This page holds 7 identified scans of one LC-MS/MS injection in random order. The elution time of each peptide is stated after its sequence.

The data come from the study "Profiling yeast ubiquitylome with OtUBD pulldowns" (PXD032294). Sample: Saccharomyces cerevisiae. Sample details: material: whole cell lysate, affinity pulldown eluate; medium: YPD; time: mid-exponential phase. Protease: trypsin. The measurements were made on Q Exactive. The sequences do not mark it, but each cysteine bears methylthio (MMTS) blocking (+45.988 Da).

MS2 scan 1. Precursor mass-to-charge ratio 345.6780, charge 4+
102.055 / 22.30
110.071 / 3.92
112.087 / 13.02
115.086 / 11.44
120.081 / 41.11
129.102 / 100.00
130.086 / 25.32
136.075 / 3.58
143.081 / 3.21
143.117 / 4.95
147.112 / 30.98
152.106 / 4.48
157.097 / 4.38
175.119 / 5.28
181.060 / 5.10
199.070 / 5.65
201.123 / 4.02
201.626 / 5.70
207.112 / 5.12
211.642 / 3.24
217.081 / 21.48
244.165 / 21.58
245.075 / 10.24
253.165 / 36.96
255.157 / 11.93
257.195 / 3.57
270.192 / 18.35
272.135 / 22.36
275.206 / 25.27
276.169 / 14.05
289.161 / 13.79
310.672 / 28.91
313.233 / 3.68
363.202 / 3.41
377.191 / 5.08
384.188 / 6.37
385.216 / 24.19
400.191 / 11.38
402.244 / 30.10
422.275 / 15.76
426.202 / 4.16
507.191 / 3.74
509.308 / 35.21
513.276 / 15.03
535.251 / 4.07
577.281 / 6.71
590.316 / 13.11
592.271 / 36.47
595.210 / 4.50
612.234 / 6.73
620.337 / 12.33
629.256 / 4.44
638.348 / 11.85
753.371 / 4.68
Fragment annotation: {"147.112": "y1", "275.206": "y2", "422.275": "y3", "211.642": "y3++", "509.308": "y4", "255.157": "y4++", "638.348": "y5", "753.371": "y6", "377.191": "y6++", "270.192": "b2", "385.216": "b3", "513.276": "b4", "129.102": "y1-H2O", "130.086": "y1-NH3", "257.195": "y2-H2O", "620.337": "y5-H2O", "310.672": "y5-H2O++", "253.165": "b2-NH3", "199.070": "internal ES-H2O", "217.081": "internal ES", "245.075": "internal DE", "272.135": "internal RD", "276.169": "internal FK", "363.202": "internal SFK", "400.191": "internal RDQ", "102.055": "Imm-E", "112.087": "Imm-R-NH3", "120.081": "Imm-F"}
Putative peptide: LRDQNDESFKK
Confidence: 99%
tR = 28.3 min

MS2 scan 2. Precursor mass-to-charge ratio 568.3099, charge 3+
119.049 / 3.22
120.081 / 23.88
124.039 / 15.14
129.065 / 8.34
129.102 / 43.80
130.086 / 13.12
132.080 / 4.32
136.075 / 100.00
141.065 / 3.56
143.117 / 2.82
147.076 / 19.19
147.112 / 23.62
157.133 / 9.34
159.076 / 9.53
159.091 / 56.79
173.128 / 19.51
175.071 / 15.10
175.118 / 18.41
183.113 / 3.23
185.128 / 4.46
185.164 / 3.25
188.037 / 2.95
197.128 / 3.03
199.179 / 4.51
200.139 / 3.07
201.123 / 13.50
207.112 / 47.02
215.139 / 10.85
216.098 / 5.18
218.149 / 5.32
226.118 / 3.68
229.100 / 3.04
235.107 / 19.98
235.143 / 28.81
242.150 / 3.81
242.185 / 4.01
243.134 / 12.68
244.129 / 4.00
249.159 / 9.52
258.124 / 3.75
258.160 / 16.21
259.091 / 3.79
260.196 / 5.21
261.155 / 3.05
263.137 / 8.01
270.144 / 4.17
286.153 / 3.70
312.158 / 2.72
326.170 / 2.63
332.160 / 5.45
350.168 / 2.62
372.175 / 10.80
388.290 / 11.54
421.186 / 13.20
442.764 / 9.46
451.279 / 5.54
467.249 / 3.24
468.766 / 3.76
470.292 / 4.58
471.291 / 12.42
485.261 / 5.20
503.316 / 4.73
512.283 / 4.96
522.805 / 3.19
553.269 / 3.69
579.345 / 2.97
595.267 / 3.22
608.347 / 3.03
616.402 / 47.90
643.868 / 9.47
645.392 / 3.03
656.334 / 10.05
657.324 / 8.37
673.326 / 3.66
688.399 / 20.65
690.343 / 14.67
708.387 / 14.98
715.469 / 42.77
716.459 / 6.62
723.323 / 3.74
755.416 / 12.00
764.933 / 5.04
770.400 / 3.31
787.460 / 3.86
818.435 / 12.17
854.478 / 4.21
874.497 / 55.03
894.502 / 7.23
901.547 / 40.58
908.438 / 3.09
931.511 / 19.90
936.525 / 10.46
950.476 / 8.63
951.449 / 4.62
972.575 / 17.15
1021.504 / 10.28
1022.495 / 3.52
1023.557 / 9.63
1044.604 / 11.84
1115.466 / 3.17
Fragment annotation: {"147.112": "y1", "218.149": "y2", "690.343": "y6", "818.435": "y7", "931.511": "y8", "1044.604": "y9", "522.805": "y9++", "579.345": "y10++", "643.868": "y11++", "708.387": "y12++", "764.933": "y13++", "175.071": "b2", "129.102": "y1-H2O", "130.086": "y1-NH3", "200.139": "y2-H2O", "201.123": "y2-NH3", "270.144": "b3-H2O", "770.400": "b14-NH3++", "147.076": "a2"}
Putative peptide: SSLEELLLKDQQTAK
Confidence: 99%
tR = 110.3 min

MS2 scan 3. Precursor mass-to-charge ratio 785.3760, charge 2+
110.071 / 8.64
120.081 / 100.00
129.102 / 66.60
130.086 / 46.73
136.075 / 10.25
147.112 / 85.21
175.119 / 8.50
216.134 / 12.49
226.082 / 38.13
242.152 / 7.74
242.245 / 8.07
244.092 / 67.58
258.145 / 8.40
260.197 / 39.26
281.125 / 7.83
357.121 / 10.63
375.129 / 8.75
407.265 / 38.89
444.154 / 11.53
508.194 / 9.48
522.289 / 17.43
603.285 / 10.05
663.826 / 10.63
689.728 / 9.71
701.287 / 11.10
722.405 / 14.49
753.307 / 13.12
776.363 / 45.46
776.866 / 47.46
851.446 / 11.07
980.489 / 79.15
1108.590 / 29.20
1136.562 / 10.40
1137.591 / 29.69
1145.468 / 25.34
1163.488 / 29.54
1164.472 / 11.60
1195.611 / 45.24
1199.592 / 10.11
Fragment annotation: {"147.112": "y1", "260.197": "y2", "407.265": "y3", "522.289": "y4", "722.405": "y6", "851.446": "y7", "980.489": "y8", "1108.590": "y9", "1195.611": "y10", "663.826": "y11++", "244.092": "b2", "375.129": "b3", "1163.488": "b10", "129.102": "y1-H2O", "130.086": "y1-NH3", "226.082": "b2-H2O", "357.121": "b3-H2O", "444.154": "b4-H2O", "701.287": "b6-H2O", "1145.468": "b10-H2O", "776.363": "prec-H2O++", "776.866": "prec-NH3++", "216.134": "internal SK", "258.145": "internal KE", "120.081": "Imm-F"}
Putative peptide: ENMSKEETVDFIK
Confidence: 99%
tR = 80.0 min

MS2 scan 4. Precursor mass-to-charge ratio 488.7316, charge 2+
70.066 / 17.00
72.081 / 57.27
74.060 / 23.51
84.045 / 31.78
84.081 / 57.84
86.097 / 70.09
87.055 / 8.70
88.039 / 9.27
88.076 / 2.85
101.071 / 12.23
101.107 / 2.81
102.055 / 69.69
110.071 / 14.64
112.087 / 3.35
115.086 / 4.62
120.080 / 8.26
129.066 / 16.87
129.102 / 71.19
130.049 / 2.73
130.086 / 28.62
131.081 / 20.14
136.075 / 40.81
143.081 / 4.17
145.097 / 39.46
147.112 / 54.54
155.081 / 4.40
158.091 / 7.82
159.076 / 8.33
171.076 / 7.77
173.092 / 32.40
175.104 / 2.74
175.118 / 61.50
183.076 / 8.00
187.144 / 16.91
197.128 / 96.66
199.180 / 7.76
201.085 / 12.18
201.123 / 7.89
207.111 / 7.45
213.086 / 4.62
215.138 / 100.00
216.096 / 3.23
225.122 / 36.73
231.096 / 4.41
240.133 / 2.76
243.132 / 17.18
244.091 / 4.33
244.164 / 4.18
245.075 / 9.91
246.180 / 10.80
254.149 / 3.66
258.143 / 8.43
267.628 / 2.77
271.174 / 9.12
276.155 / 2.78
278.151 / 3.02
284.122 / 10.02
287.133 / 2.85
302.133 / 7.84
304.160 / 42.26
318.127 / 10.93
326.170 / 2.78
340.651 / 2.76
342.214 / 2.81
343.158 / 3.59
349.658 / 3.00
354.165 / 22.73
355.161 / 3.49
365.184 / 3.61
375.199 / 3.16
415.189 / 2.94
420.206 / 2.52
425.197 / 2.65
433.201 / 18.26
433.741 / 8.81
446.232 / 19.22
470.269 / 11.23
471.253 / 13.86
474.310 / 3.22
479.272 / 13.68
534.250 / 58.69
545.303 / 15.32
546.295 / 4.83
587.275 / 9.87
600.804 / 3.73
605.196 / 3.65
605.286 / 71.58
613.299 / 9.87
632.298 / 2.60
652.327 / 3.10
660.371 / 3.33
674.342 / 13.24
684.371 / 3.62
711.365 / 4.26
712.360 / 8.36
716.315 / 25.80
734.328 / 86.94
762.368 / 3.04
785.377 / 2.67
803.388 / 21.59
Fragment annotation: {"175.118": "y1", "304.160": "y2", "433.201": "y3", "534.250": "y4", "267.628": "y4++", "605.286": "y5", "734.328": "y6", "243.132": "b2", "158.091": "y1-NH3", "287.133": "y2-NH3", "415.189": "y3-H2O", "587.275": "y5-H2O", "716.315": "y6-H2O", "225.122": "b2-H2O", "354.165": "b3-H2O", "425.197": "b4-H2O", "102.055": "a1", "215.138": "a2", "145.097": "internal AT-CO", "155.081": "internal AT-H2O", "173.092": "internal AT", "183.076": "internal EA-H2O", "201.085": "internal EA", "213.086": "internal TE-H2O", "231.096": "internal TE", "284.122": "internal EAT-H2O", "302.133": "internal EAT", "74.060": "Imm-T", "84.045": "Imm-E-H2O", "86.097": "Imm-L/I", "112.087": "Imm-R-NH3"}
Putative peptide: EIEATEER
Confidence: 99%
tR = 31.3 min

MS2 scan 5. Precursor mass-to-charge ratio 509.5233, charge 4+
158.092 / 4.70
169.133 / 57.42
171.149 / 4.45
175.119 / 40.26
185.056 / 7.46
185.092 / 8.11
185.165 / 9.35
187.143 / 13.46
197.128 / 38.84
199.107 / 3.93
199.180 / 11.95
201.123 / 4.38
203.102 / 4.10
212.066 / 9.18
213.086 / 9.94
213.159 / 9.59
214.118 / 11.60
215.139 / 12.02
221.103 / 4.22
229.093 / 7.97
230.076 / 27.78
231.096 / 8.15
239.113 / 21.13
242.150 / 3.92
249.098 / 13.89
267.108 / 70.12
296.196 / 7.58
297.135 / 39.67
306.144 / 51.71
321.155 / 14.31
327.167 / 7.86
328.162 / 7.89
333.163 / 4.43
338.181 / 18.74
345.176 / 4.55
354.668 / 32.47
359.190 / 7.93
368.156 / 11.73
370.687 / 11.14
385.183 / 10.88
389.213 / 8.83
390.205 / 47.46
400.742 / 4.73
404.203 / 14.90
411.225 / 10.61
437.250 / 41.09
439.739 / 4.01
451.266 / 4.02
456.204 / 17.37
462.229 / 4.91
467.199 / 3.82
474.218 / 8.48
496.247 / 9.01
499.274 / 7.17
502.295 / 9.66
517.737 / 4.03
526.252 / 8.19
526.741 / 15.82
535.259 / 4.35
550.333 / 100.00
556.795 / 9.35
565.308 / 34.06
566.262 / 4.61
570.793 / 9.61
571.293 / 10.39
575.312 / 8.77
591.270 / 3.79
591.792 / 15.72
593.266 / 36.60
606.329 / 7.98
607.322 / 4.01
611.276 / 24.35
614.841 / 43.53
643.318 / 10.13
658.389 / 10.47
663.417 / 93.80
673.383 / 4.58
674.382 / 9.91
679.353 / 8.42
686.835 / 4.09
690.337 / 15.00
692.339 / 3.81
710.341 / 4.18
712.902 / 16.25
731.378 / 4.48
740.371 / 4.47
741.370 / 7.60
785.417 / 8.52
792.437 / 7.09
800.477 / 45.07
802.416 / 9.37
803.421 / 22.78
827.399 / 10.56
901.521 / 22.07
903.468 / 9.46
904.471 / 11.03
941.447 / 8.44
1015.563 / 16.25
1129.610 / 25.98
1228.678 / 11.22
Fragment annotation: {"175.119": "y1", "338.181": "y2", "437.250": "y3", "550.333": "y4", "663.417": "y5", "800.477": "y6", "400.742": "y6++", "901.521": "y7", "451.266": "y7++", "1015.563": "y8", "1129.610": "y9", "565.308": "y9++", "1228.678": "y10", "614.841": "y10++", "712.902": "y12++", "267.108": "b2", "368.156": "b3", "496.247": "b4", "611.276": "b5", "306.144": "b5++", "354.668": "b6++", "404.203": "b7++", "686.835": "b12++", "158.092": "y1-NH3", "321.155": "y2-NH3", "556.795": "y9-NH3++", "606.329": "y10-NH3++", "249.098": "b2-H2O", "593.266": "b5-H2O", "297.135": "b5-H2O++", "239.113": "a2", "169.133": "internal PV-CO", "185.092": "internal DP-CO", "185.165": "internal IV-CO", "197.128": "internal PV", "203.102": "internal ET-CO", "213.086": "internal DP", "213.159": "internal IV", "214.118": "internal VN", "229.093": "internal NN", "231.096": "internal ET", "296.196": "internal PVV", "327.167": "internal TKD-H2O", "328.162": "internal VNN", "345.176": "internal TKD", "359.190": "internal ETK", "411.225": "internal DPVV", "467.199": "internal NNTH", "474.218": "internal ETKD"}
Putative peptide: HETKDPVVNNTHIIVYR
Confidence: 99%
tR = 66.6 min

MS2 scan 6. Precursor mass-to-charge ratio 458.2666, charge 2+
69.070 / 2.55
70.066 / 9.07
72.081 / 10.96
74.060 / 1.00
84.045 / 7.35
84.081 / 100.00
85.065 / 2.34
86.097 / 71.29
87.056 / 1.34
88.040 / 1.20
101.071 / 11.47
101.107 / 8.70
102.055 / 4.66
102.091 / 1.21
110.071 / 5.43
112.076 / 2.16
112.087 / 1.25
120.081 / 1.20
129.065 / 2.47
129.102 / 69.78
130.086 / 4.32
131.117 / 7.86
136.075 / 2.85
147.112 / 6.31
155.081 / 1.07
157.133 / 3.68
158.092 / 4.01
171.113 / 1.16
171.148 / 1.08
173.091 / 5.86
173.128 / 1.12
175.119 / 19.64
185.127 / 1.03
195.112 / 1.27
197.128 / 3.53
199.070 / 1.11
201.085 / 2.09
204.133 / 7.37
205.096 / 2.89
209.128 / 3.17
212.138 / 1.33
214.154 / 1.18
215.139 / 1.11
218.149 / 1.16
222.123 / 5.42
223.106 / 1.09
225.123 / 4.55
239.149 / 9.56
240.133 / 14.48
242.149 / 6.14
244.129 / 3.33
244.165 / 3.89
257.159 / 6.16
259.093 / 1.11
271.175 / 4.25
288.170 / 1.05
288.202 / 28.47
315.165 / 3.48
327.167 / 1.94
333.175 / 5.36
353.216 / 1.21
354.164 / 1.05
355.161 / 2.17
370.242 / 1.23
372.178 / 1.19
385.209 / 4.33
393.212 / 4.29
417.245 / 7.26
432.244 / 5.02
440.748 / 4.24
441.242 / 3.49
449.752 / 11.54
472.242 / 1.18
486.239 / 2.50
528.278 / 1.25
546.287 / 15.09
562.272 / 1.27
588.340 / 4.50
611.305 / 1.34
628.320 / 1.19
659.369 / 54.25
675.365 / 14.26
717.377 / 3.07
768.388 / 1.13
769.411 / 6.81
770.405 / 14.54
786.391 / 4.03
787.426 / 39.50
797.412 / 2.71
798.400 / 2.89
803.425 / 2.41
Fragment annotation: {"175.119": "y1", "288.202": "y2", "417.245": "y3", "546.287": "y4", "659.369": "y5", "787.426": "y6", "257.159": "b2", "370.242": "b3", "158.092": "y1-NH3", "271.175": "y2-NH3", "528.278": "y4-H2O", "769.411": "y6-H2O", "770.405": "y6-NH3", "385.209": "y6-H2O++", "239.149": "b2-H2O", "240.133": "b2-NH3", "353.216": "b3-NH3", "611.305": "b5-NH3", "101.107": "a1", "449.752": "prec-NH3++", "214.154": "internal QL-CO", "242.149": "internal QL", "259.093": "internal EE", "354.164": "internal LEE-H2O", "372.178": "internal LEE", "84.045": "Imm-E-H2O", "84.081": "Imm-K-NH3", "86.097": "Imm-L/I", "101.071": "Imm-Q", "102.055": "Imm-E", "112.087": "Imm-R-NH3"}
Putative peptide: KQLEEIR
Confidence: 99%
tR = 34.5 min

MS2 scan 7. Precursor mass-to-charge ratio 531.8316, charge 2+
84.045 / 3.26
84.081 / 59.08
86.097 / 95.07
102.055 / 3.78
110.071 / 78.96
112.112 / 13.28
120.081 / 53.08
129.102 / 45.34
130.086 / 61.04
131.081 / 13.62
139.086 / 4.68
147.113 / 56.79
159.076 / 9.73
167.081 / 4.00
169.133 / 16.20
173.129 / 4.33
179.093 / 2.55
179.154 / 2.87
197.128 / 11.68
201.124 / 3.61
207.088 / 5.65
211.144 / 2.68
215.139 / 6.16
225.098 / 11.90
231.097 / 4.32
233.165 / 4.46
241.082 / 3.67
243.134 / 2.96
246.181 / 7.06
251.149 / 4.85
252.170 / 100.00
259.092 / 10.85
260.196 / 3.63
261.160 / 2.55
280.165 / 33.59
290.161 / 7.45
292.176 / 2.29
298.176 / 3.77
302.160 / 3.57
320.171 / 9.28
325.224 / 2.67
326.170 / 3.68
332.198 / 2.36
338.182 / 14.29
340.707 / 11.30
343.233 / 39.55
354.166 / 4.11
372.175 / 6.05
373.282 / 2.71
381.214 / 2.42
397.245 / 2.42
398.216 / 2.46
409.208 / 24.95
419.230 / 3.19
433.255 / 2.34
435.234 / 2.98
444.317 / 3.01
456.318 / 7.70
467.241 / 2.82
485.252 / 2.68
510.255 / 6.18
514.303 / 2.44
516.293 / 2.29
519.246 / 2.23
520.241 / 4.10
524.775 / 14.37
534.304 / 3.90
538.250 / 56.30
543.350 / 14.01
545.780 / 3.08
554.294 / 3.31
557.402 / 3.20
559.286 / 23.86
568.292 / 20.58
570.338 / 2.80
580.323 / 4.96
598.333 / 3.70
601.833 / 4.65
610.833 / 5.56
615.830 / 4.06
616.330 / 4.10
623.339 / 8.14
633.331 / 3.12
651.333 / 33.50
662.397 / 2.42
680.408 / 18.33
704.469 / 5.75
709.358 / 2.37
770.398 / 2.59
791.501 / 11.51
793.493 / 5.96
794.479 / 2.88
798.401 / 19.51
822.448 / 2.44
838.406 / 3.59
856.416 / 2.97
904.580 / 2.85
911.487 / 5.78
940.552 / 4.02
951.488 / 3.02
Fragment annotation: {"147.113": "y1", "260.196": "y2", "373.282": "y3", "444.317": "y4", "557.402": "y5", "704.469": "y6", "791.501": "y7", "904.580": "y8", "159.076": "b2", "129.102": "y1-H2O", "130.086": "y1-NH3", "131.081": "a2", "332.198": "internal FLA", "419.230": "internal ALSF", "84.081": "Imm-K-NH3", "86.097": "Imm-L/I", "120.081": "Imm-F"}
Putative peptide: SALSFLALLK
Confidence: 99%
tR = 160.8 min